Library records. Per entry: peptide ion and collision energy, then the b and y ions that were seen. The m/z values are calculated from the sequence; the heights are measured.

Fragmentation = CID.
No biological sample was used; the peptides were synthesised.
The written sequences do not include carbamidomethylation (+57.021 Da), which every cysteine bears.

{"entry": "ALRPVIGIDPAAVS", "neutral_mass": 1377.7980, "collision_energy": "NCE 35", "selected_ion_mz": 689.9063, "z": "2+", "peak_mz": [205.118, 276.155, 341.230, 347.193, 354.232, 438.282, 444.245, 468.287, 516.814, 537.351, 552.332, 559.272, 587.851, 597.846, 637.385, 650.435, 654.388, 672.356, 707.456, 729.378, 820.540, 842.462, 935.567, 941.530, 1032.620, 1038.583, 1103.657, 1174.694, 1194.684, 1273.763], "rel_int": [1, 1, 2, 1, 1, 1, 4, 1, 1, 1, 2, 3, 15, 1, 100, 3, 1, 1, 1, 1, 8, 1, 7, 1, 1, 2, 1, 5, 1, 1], "annotation": ["y2", "y3", "b3", "y4", "b7²⁺", "b4", "y5", "b9²⁺", "b10²⁺", "b5", "b11²⁺", "y6", "b12²⁺", "y12²⁺", "b13²⁺", "b6", "y13²⁺", "y7", "b7", "y8", "b8", "y9", "b9", "y10", "b10", "y11", "b11", "b12", "y12", "b13"]}

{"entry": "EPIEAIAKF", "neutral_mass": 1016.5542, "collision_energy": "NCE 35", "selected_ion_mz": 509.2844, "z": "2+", "peak_mz": [166.086, 227.103, 239.655, 275.173, 294.181, 339.695, 340.187, 365.218, 396.237, 426.745, 444.763, 469.229, 478.302, 540.266, 549.340, 653.350, 678.382, 724.388, 791.466, 852.483, 888.519], "rel_int": [49, 1, 1, 1, 59, 1, 1, 100, 29, 10, 2, 1, 64, 1, 51, 2, 35, 8, 7, 12, 1], "annotation": ["y1", "b2", "y4²⁺", "y5²⁺", "y2", "y6²⁺", "b3", "y3", "y7²⁺", "b8²⁺", "y8²⁺", "b4", "y4", "b5", "y5", "b6", "y6", "b7", "y7", "b8", "y8"]}

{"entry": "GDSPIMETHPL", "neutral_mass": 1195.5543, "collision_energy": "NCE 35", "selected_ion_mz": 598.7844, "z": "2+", "peak_mz": [173.056, 229.155, 260.088, 357.140, 364.176, 366.214, 420.718, 467.261, 469.244, 470.225, 484.711, 512.760, 533.237, 570.274, 596.304, 601.265, 727.344, 730.308, 831.355, 840.428, 937.481, 968.414, 1024.513, 1065.467], "rel_int": [1, 11, 3, 3, 1, 10, 2, 19, 100, 24, 1, 33, 2, 3, 1, 1, 90, 8, 5, 11, 16, 12, 1, 1], "annotation": ["b2", "y2", "b3", "b4", "y6²⁺", "y3", "y7²⁺", "y4", "y8²⁺", "b5", "b9²⁺", "y9²⁺", "b10²⁺", "y10²⁺", "y5", "b6", "y6", "b7", "b8", "y7", "y8", "b9", "y9", "b10"]}

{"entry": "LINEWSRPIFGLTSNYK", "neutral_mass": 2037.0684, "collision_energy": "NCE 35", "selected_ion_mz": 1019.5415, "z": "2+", "peak_mz": [310.176, 341.218, 424.219, 465.240, 470.261, 511.251, 555.309, 570.308, 612.299, 648.359, 656.340, 657.354, 713.896, 725.383, 743.372, 764.420, 782.404, 784.915, 849.436, 899.473, 906.457, 929.473, 946.489, 962.999, 996.526, 1042.557, 1109.610, 1139.609, 1256.679, 1295.711, 1313.700, 1382.743, 1426.784, 1527.832, 1568.822, 1614.864, 1697.865, 1728.907, 1811.907, 1891.970], "rel_int": [9, 3, 9, 5, 10, 24, 2, 1, 44, 6, 10, 17, 10, 12, 11, 16, 46, 29, 15, 100, 76, 43, 34, 12, 27, 2, 66, 70, 64, 13, 25, 34, 70, 43, 12, 15, 2, 30, 2, 13], "annotation": ["y2", "b3", "y3", "y8²⁺", "b4", "y4", "b9²⁺", "y10²⁺", "y5", "y11²⁺", "b5", "b11²⁺", "b12²⁺", "y6", "b6", "b13²⁺", "y7", "y13²⁺", "y14²⁺", "b7", "y15²⁺", "y8", "b16²⁺", "y16²⁺", "b8", "y9", "b9", "y10", "b10", "y11", "b11", "y12", "b12", "b13", "y13", "b14", "y14", "b15", "y15", "b16"]}

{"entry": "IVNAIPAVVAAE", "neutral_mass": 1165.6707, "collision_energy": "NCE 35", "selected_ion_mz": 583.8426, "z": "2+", "peak_mz": [213.160, 219.098, 290.135, 327.203, 389.203, 398.240, 488.271, 511.324, 559.309, 608.377, 656.361, 679.414, 769.445, 778.482, 840.483, 877.551, 948.588, 954.525, 1019.625, 1053.594], "rel_int": [1, 3, 3, 1, 11, 8, 2, 78, 1, 1, 100, 1, 2, 14, 1, 9, 6, 1, 6, 1], "annotation": ["b2", "y2", "y3", "b3", "y4", "b4", "y5", "b5", "y6", "b6", "y7", "b7", "y8", "b8", "y9", "b9", "b10", "y10", "b11", "y11"]}

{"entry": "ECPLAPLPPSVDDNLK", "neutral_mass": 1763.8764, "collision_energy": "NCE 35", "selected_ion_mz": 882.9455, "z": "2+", "peak_mz": [290.081, 374.240, 387.133, 444.227, 489.267, 492.753, 500.217, 549.295, 571.254, 597.822, 604.294, 633.340, 668.307, 703.362, 738.409, 781.391, 790.394, 818.424, 887.447, 975.497, 984.500, 1062.529, 1097.584, 1161.597, 1194.636, 1265.674, 1276.624, 1391.651, 1475.810, 1505.694, 1618.778], "rel_int": [1, 1, 1, 1, 1, 3, 3, 1, 26, 1, 4, 2, 1, 1, 39, 16, 1, 1, 1, 1, 53, 1, 2, 2, 100, 14, 1, 1, 4, 1, 1], "annotation": ["b2", "y3", "b3", "y8²⁺", "y4", "y9²⁺", "b4", "y10²⁺", "b5", "y11²⁺", "y5", "y12²⁺", "b6", "y6", "y14²⁺", "b7", "y7", "y15²⁺", "y8", "b9", "y9", "b10", "y10", "b11", "y11", "y12", "b12", "b13", "y14", "b14", "b15"]}

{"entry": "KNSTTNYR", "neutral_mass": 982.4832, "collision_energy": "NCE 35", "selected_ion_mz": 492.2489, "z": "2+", "peak_mz": [175.119, 216.116, 243.145, 277.140, 327.664, 330.177, 338.182, 371.180, 405.193, 428.201, 553.273, 646.315, 654.321, 741.353, 809.379, 855.396], "rel_int": [17, 2, 67, 3, 9, 4, 1, 15, 7, 16, 5, 2, 3, 100, 5, 8], "annotation": ["y1", "b4²⁺", "b2", "y4²⁺", "y5²⁺", "b3", "y2", "y6²⁺", "b7²⁺", "y7²⁺", "y4", "b6", "y5", "y6", "b7", "y7"]}